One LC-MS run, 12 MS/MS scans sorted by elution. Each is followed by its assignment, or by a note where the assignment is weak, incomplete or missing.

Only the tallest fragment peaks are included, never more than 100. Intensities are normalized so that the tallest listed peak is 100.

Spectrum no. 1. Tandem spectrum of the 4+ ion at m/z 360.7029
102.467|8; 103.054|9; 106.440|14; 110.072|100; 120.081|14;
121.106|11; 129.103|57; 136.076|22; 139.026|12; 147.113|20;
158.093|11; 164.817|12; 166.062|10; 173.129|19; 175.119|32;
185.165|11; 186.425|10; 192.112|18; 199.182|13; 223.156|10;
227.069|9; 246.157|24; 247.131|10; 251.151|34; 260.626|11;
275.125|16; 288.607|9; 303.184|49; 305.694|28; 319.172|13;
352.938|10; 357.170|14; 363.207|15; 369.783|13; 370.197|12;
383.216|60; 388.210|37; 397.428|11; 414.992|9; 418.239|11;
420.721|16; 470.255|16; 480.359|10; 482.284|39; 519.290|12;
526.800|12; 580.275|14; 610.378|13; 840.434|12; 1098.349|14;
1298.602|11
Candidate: LHHLVDDKVHAR, 0.75
Fragment assignments:
110.072 → H immonium
158.093 → y1-NH3
175.119 → y1
192.112 → y3 2+
223.156 → a2
246.157 → y2
247.131 → internal HH-CO
251.151 → b2
275.125 → internal HH
305.694 → y5 2+
363.207 → y6 2+
370.197 → b3-H2O
383.216 → y3
388.210 → b3
420.721 → y7 2+
470.255 → y8 2+
482.284 → y4
526.800 → y9 2+
610.378 → y5
840.434 → y7

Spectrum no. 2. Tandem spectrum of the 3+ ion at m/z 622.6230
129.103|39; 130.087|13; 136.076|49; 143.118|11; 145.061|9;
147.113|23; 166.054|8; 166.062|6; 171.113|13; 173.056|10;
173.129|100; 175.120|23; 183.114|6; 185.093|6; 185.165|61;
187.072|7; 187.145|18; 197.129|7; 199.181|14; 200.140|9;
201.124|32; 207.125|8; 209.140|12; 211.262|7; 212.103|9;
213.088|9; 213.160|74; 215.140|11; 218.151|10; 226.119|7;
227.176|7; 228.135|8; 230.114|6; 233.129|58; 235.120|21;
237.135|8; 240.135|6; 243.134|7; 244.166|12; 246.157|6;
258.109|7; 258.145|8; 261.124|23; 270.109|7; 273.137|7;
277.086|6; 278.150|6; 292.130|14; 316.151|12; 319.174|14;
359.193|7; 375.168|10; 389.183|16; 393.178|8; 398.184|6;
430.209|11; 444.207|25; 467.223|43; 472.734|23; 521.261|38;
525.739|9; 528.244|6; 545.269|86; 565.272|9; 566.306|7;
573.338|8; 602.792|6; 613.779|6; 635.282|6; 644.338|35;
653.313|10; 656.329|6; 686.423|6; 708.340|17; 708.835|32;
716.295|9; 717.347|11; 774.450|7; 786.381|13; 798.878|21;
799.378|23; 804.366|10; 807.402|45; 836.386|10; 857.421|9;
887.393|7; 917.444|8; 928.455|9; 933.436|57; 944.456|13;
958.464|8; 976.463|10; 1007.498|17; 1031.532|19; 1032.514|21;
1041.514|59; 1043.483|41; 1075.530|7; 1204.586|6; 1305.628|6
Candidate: GDPYQTYPHYVPEGSR, 0.75
Fragment assignments:
136.076 → Y immonium
145.061 → a2
173.056 → b2
175.120 → y1
270.109 → b3
273.137 → y5 2+
319.174 → y3
375.168 → internal YQT-H2O
389.183 → internal PYQ
393.178 → internal YQT
398.184 → internal YPH
430.209 → y4-H2O
472.734 → y8 2+
521.261 → y9 2+
528.244 → y5-NH3
545.269 → y5
565.272 → y14 3+
602.792 → y10 2+
644.338 → y6
653.313 → y11 2+
708.340 → y12-H2O 2+
708.835 → y12-NH3 2+
717.347 → y12 2+
798.878 → y13 2+
799.378 → y13 2+ M+1
807.402 → y7
944.456 → y8
1041.514 → y9
1204.586 → y10
1305.628 → y11

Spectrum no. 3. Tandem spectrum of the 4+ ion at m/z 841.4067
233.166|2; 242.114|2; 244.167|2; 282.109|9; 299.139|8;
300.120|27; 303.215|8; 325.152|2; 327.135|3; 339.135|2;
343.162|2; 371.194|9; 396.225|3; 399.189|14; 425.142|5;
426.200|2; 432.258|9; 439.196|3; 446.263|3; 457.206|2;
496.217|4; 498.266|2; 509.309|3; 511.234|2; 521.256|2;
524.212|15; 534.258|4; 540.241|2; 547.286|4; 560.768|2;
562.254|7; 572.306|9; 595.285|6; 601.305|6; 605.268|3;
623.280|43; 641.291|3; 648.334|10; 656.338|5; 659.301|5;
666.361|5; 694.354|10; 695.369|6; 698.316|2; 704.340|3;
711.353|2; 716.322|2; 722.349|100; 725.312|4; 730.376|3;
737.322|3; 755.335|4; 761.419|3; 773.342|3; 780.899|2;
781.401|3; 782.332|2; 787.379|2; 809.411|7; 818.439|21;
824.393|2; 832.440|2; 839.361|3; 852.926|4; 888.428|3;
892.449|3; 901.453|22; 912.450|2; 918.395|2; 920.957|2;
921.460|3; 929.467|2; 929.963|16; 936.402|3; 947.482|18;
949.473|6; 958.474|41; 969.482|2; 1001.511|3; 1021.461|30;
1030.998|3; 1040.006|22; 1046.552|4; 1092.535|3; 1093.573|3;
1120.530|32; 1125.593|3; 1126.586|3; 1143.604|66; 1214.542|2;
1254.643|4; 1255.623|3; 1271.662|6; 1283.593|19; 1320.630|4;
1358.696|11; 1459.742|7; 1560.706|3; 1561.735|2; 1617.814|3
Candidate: HGDDVVVPSDVYYGGPSGTTSQPVEGLTDEKR selected as M+1, 0.99
Calculated mass: 3360.5746 Da | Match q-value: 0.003
Fragment assignments:
242.114 → internal GPS
282.109 → internal PSD-H2O
299.139 → internal YY-CO
300.120 → internal PSD
303.215 → y2
327.135 → internal YY
343.162 → internal PSGT
399.189 → internal VPSD
425.142 → b4
432.258 → y3
496.217 → a5
511.234 → b10 2+
524.212 → b5
547.286 → y4
560.768 → b11 2+
562.254 → internal PSDVY
572.306 → y10 2+
595.285 → a6
601.305 → y17 3+
605.268 → b6-H2O
623.280 → b6
648.334 → y5
694.354 → a7
704.340 → b7-H2O
722.349 → b7
725.312 → internal PSDVYY
730.376 → y13 2+
761.419 → y6
780.899 → y14 2+
781.401 → y14 2+ M+1
809.411 → y15 2+
818.439 → y7
852.926 → y16 2+
888.428 → b9-H2O
892.449 → y17-H2O 2+
901.453 → y17 2+
920.957 → y18-H2O 2+
921.460 → y18-H2O 2+ M+1
929.467 → y8-H2O
929.963 → y18 2+
947.482 → y8
949.473 → y19-H2O 2+
958.474 → y19 2+
1021.461 → b10
1030.998 → y20-H2O 2+
1040.006 → y20 2+
1046.552 → y9
1092.535 → a11
1120.530 → b11
1125.593 → y10-H2O
1126.586 → y10-NH3
1143.604 → y10
1254.643 → y11-NH3
1271.662 → y11
1283.593 → b12
1320.630 → y25 2+
1358.696 → y12
1459.742 → y13
1560.706 → b15
1617.814 → y15

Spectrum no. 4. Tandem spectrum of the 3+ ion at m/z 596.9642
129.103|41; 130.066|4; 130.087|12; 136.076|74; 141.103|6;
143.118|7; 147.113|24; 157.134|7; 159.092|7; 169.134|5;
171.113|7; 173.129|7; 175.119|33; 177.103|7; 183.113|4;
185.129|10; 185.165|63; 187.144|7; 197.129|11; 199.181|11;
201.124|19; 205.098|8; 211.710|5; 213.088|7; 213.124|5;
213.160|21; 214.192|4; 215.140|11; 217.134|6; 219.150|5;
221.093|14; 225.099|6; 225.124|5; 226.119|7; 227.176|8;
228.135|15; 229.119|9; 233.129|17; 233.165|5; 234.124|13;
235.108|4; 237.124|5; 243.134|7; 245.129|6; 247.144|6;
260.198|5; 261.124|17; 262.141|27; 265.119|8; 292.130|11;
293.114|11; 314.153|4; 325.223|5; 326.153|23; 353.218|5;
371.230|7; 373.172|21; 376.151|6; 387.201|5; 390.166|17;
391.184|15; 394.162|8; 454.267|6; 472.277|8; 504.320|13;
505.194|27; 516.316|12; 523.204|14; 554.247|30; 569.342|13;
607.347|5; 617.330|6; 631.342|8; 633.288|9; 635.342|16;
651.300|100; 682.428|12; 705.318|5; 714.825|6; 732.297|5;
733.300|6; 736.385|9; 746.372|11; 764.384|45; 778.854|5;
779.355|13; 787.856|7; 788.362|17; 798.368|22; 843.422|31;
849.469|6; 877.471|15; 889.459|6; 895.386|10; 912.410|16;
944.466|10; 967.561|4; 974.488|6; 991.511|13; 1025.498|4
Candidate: LVFGSDSHTPDDLLDR selected as M+2, 0.90
Calculated mass: 1785.8533 Da | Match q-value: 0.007
Fragment assignments:
175.119 → y1
185.165 → a2
213.160 → b2
516.316 → y4
631.342 → y5
633.288 → y11-H2O 2+
705.318 → y13-H2O 2+
746.372 → y6
778.854 → y14-H2O 2+
779.355 → y14-H2O 2+ M+1
787.856 → y14 2+
788.362 → y14 2+ M+1
843.422 → y7

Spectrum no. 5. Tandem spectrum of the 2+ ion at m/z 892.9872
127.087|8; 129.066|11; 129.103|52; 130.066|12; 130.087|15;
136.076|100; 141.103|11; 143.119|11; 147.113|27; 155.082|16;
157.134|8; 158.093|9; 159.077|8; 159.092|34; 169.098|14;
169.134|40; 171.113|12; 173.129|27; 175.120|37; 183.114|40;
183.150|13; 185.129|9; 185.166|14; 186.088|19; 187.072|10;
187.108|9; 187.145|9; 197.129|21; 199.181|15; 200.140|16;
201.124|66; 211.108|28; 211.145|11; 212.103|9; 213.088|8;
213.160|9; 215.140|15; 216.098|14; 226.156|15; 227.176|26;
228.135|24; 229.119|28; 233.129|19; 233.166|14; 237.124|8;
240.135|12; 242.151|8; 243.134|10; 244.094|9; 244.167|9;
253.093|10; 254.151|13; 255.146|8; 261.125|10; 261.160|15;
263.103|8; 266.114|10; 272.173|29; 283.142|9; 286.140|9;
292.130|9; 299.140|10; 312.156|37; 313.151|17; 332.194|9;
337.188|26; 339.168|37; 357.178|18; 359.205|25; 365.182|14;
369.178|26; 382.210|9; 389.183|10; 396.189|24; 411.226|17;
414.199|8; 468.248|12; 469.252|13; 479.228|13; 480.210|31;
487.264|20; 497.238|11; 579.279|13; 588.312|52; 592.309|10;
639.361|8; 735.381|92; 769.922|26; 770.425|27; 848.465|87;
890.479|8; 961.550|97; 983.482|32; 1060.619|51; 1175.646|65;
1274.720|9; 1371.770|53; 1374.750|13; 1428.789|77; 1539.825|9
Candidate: no reliable match

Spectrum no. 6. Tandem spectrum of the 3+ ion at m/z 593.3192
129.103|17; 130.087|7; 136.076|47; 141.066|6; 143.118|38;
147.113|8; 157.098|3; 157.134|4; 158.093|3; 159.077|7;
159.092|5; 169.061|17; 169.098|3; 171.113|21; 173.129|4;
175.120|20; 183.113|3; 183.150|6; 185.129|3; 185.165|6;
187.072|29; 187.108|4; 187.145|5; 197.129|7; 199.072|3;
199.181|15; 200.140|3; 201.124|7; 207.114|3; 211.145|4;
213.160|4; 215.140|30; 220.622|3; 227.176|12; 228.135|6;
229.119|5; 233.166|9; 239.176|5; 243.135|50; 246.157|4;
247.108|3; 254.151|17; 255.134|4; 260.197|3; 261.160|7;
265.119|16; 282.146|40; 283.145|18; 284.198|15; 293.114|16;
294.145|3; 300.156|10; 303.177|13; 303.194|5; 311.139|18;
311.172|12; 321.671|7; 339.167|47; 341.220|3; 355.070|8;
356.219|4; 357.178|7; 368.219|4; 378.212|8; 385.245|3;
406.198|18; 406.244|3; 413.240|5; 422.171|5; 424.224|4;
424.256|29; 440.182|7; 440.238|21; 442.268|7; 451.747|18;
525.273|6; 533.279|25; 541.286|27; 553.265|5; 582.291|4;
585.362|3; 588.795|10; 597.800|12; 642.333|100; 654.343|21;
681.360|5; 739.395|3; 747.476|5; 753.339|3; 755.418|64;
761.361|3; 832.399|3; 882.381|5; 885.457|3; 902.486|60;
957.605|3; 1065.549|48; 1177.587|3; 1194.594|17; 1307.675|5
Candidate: EGLGILEYFITTHGAR selected as M+1, 0.99
Calculated mass: 1775.9206 Da | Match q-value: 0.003
Fragment assignments:
136.076 → Y immonium
143.118 → internal GL-CO
158.093 → y1-NH3
159.077 → a2
169.061 → b2-H2O
171.113 → internal GL
175.120 → y1
187.072 → b2
187.145 → internal IT-CO
197.129 → internal IT-H2O
199.181 → internal IL-CO
215.140 → internal IT
220.622 → y4 2+
227.176 → internal IL
228.135 → internal GLG
233.166 → internal FI-CO
243.135 → internal LE
246.157 → y2
261.160 → internal FI
265.119 → internal EY-CO
282.146 → b3-H2O
283.145 → internal YF-CO
284.198 → internal LGI
293.114 → internal EY
300.156 → b3
303.177 → y3
311.139 → internal YF
321.671 → y6 2+
339.167 → b4-H2O
341.220 → internal GLGI
356.219 → internal ILE
357.178 → b4
378.212 → y7 2+
406.198 → internal LEY
413.240 → internal GILE
422.171 → internal EYF-H2O
424.224 → internal YFI
440.182 → internal EYF
440.238 → y4
451.747 → y8 2+
525.273 → internal YFIT
533.279 → y9 2+
541.286 → y5
553.265 → internal LEYF
588.795 → y10-H2O 2+
597.800 → y10 2+
642.333 → y6
654.343 → y11 2+
739.395 → y13 2+
755.418 → y7
885.457 → y8-NH3
902.486 → y8
1065.549 → y9
1194.594 → y10
1307.675 → y11

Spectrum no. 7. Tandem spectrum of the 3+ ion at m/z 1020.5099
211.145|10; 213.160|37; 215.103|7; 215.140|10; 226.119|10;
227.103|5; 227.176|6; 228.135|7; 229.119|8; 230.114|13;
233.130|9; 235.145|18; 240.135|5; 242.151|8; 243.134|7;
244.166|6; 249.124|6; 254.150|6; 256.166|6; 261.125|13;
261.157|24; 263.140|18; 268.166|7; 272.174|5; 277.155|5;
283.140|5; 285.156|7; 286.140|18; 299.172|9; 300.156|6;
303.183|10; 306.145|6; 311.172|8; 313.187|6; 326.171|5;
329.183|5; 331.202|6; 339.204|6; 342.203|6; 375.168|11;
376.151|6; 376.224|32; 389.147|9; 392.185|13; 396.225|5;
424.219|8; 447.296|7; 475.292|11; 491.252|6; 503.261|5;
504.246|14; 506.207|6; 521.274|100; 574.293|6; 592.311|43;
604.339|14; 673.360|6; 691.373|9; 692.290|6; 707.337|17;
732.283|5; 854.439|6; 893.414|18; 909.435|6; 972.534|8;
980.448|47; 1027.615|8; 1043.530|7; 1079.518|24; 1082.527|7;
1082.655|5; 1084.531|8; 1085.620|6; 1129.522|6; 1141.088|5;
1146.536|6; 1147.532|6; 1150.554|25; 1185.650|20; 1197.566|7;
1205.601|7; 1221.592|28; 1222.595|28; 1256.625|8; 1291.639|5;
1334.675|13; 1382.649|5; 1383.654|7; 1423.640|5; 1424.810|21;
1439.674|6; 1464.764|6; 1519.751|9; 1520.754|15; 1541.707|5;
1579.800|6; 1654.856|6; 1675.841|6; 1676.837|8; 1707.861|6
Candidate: LVFVESPYM[+15.9949]NWGVGQLAAVSWDAPYNK selected as M+2, 0.98
Calculated mass: 3056.4742 Da | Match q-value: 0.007
Fragment assignments:
213.160 → b2
242.151 → internal AAV
256.166 → internal LAA
261.157 → y2
285.156 → internal VGQ
299.172 → internal GQL
313.187 → internal QLA
329.183 → internal AAVS
375.168 → internal PYN
389.147 → internal SWD
424.219 → y3
503.261 → y4-H2O
504.246 → y4-NH3
521.274 → y4
592.311 → y5
707.337 → y6
893.414 → y7
980.448 → y8
1079.518 → y9
1082.527 → b9
1150.554 → y10
1221.592 → y11
1222.595 → y11 M+1
1334.675 → y12
1382.649 → b11
1383.654 → b11 M+1
1439.674 → b12
1519.751 → y14
1520.754 → y14 M+1
1675.841 → y16
1676.837 → y16 M+1

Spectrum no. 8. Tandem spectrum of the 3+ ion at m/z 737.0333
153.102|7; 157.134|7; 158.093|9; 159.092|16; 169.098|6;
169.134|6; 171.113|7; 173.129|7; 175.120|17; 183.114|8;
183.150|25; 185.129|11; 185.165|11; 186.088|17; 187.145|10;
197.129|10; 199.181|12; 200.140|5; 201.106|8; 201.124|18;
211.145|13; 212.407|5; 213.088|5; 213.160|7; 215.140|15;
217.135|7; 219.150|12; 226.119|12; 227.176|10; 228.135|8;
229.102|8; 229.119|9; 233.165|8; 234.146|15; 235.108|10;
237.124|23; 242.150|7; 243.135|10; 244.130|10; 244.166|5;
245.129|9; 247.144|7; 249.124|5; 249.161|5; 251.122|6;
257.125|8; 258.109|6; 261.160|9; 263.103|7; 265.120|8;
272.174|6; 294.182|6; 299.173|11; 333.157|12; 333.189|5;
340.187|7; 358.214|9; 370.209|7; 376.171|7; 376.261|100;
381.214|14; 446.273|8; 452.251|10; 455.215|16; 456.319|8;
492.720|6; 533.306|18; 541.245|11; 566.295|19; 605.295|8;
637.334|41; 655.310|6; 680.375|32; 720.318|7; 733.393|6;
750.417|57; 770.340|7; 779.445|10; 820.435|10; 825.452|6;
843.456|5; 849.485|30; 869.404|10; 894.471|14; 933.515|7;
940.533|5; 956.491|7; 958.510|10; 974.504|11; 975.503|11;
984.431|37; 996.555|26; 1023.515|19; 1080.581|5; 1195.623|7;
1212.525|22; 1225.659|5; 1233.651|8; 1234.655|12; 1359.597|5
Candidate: TYDKFDVDPMFVIANAFSK selected as M+1, 0.99
Calculated mass: 2207.0609 Da | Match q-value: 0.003
Fragment assignments:
234.146 → y2
237.124 → a2
257.125 → internal ANA
265.120 → b2
299.173 → internal IAN
333.157 → internal NAF
370.209 → internal IANA
376.171 → internal PMF
381.214 → y3
452.251 → y4
492.720 → b8 2+
541.245 → b9 2+
566.295 → y5
637.334 → y6
655.310 → b5
733.393 → y7-NH3
750.417 → y7
770.340 → b6
849.485 → y8
869.404 → b7
984.431 → b8
996.555 → y9
1212.525 → b10
1359.597 → b11

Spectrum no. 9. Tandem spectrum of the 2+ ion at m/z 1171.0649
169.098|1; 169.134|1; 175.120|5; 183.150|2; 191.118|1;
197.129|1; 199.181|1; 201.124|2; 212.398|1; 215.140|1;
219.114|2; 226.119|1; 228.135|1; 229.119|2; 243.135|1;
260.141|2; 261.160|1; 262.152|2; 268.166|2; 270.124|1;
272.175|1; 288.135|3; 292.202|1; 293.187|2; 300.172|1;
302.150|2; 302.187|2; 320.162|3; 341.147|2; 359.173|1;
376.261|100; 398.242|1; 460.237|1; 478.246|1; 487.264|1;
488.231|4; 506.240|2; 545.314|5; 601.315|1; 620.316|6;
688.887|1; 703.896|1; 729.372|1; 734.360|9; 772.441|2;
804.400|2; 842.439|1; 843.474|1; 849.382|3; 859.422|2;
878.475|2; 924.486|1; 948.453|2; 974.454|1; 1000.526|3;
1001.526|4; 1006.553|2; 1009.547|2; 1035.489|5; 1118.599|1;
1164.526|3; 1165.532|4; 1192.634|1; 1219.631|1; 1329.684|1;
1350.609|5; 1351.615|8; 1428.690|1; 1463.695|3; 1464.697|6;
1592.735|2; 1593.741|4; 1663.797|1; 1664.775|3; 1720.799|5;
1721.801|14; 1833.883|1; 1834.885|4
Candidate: FATWIGAELWESVDNPNFSR selected as M+2, 0.99
Calculated mass: 2338.1018 Da | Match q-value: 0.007
Fragment assignments:
175.120 → y1
191.118 → a2
219.114 → b2
262.152 → y2
302.150 → b3-H2O
320.162 → b3
359.173 → internal ATW
478.246 → a4
488.231 → b4-H2O
506.240 → b4
601.315 → b5-H2O
620.316 → y5
729.372 → b7-H2O
734.360 → y6
849.382 → y7
948.453 → y8
1035.489 → y9
1164.526 → y10
1165.532 → y10 M+1
1350.609 → y11
1351.615 → y11 M+1
1463.695 → y12
1464.697 → y12 M+1
1592.735 → y13
1593.741 → y13 M+1
1720.799 → y15
1721.801 → y15 M+1
1833.883 → y16
1834.885 → y16 M+1

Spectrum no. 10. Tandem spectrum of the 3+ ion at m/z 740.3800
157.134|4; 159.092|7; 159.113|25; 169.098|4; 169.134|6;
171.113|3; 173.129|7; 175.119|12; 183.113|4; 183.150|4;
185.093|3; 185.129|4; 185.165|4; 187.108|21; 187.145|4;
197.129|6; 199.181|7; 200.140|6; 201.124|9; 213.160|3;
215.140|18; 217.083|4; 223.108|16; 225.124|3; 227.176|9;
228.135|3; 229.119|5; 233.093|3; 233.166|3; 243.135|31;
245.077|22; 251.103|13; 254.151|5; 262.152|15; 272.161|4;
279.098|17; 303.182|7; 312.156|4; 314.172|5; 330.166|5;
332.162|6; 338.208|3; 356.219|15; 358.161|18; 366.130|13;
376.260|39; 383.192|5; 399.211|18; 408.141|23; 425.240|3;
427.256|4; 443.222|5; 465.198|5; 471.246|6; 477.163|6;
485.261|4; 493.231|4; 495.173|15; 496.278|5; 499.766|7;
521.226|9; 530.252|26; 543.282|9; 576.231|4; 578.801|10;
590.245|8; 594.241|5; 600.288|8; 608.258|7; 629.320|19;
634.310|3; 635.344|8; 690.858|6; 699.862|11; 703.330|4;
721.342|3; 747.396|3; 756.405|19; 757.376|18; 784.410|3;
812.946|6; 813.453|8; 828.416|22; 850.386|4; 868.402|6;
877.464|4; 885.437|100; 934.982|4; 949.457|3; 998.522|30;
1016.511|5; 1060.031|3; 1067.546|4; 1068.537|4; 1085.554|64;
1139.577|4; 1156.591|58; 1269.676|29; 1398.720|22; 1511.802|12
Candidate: VSYDEILELASLGAQVMHSR selected as M+1, 0.99
Calculated mass: 2217.1100 Da | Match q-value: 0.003
Fragment assignments:
157.134 → internal LA-CO
159.113 → a2
169.098 → b2-H2O
171.113 → internal LG
173.129 → internal SL-CO
175.119 → y1
183.113 → internal SL-H2O
185.129 → internal LA
187.108 → b2
199.181 → internal IL-CO
200.140 → internal QV-CO
201.124 → internal SL
215.140 → internal EI-CO
217.083 → internal DE-CO
223.108 → internal SY-CO
225.124 → internal EI-H2O
227.176 → internal IL
228.135 → internal QV
233.093 → internal SY-H2O
243.135 → internal EI
245.077 → internal DE
251.103 → internal SY
254.151 → internal LAS-H2O
262.152 → y2
272.161 → internal LAS
279.098 → internal YD
314.172 → internal ELA
332.162 → b3-H2O
338.208 → internal EIL-H2O
356.219 → internal EIL
358.161 → internal DEI
366.130 → internal SYD
399.211 → y3
408.141 → internal YDE
427.256 → internal LELA
443.222 → y8 2+
465.198 → b4
471.246 → internal DEIL
485.261 → internal EILE
495.173 → internal SYDE
499.766 → y9 2+
521.226 → internal YDEI
530.252 → y4
543.282 → y10 2+
576.231 → b5-H2O
578.801 → y11 2+
594.241 → b5
629.320 → y5
635.344 → y12 2+
690.858 → y13-H2O 2+
699.862 → y13 2+
747.396 → y14-H2O 2+
756.405 → y14 2+
757.376 → y6
812.946 → y15 2+
813.453 → y15 2+ M+1
828.416 → y7
877.464 → y16 2+
885.437 → y8
934.982 → y17 2+
949.457 → b8
998.522 → y9
1016.511 → y18 2+
1060.031 → y19 2+
1067.546 → y10-H2O
1068.537 → y10-NH3
1085.554 → y10
1156.591 → y11
1269.676 → y12
1398.720 → y13
1511.802 → y14

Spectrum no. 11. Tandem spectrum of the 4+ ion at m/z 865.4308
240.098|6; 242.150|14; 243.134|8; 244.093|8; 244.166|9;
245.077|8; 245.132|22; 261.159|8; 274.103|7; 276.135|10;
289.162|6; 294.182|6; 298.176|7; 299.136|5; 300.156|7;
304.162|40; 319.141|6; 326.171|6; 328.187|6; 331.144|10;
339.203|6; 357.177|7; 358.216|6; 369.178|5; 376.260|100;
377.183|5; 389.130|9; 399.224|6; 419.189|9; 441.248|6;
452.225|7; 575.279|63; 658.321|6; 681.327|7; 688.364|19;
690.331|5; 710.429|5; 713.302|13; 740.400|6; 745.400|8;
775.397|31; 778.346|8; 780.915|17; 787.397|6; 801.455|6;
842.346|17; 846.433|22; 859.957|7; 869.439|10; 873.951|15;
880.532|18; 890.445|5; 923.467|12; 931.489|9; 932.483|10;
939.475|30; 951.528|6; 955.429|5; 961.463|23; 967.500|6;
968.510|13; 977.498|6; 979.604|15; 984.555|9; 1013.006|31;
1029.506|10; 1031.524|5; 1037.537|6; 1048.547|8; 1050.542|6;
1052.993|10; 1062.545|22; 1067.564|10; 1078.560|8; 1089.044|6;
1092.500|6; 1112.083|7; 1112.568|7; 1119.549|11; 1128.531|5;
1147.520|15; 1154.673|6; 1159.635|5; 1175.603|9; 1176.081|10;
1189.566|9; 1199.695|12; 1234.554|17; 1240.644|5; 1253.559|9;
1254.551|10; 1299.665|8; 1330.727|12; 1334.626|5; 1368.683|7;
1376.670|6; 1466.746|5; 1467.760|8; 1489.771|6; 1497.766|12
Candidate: FPVVGPILGVYGMFLQQQDNPSNIENM[+15.9949]YNR selected as M+2, 0.85
Calculated mass: 3455.6642 Da | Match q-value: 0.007
Fragment assignments:
245.132 → b2
289.162 → y2
452.225 → y3
710.429 → b7
713.302 → y5
778.346 → y6-CH4SO
842.346 → y6
880.532 → b9
955.429 → y7
979.604 → b10
1189.566 → y10-CH4SO
1199.695 → b12
1253.559 → y10
1330.727 → b13

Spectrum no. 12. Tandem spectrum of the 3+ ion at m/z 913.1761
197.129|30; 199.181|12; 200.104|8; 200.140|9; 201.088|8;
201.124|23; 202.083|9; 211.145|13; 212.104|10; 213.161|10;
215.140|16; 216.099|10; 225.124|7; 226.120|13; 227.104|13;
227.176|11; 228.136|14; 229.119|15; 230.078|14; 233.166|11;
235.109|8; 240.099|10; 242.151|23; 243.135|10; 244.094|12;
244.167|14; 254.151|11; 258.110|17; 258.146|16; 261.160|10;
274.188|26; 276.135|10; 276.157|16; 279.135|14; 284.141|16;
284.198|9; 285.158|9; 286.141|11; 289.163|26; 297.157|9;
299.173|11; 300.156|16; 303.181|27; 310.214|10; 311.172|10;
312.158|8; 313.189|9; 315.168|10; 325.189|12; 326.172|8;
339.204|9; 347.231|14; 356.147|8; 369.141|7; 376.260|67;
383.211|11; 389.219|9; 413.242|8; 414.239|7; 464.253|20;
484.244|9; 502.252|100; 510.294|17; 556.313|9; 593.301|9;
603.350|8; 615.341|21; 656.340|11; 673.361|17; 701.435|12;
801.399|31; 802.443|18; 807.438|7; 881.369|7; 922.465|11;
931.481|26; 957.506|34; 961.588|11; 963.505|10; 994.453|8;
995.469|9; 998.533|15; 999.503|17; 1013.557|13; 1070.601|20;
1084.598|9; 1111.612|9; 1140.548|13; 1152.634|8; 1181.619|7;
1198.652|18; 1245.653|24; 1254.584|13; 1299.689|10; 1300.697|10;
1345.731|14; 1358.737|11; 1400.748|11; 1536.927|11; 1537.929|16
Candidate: VALQN[+0.9840]GASIAALLLTTNAVIGEIPEEK selected as M+1, 0.60; alternatively VALQ[+0.9840]NGASIAALLLTTNAVIGEIPEEK selected as M+1, 0.25
Fragment assignments (first sequence):
258.146 → y2-H2O
276.157 → y2
284.198 → b3
299.173 → y5-H2O 2+
484.244 → y4-H2O
502.252 → y4
615.341 → y5
801.399 → y7
1013.557 → y9
1084.598 → y10
1181.619 → y11-NH3
1198.652 → y11
1299.689 → y12
1300.697 → y12 M+1
1400.748 → y13

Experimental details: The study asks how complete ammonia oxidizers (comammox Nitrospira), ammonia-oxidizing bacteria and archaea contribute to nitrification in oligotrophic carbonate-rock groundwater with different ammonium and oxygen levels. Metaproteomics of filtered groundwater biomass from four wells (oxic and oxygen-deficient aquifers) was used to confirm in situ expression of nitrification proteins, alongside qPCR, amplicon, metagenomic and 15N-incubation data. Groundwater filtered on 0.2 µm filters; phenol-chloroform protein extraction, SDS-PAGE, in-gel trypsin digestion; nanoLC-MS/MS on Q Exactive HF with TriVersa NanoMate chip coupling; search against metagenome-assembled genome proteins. Sample conditions: material: groundwater filter biomass (0.2 µm); setting: karstic carbonate rock aquifer groundwater; extract: phenol-chloroform protein extract, in-gel tryptic digest. The peptides come from proteins digested with trypsin. Fragmentation by HCD; spectra measured on Q Exactive HF.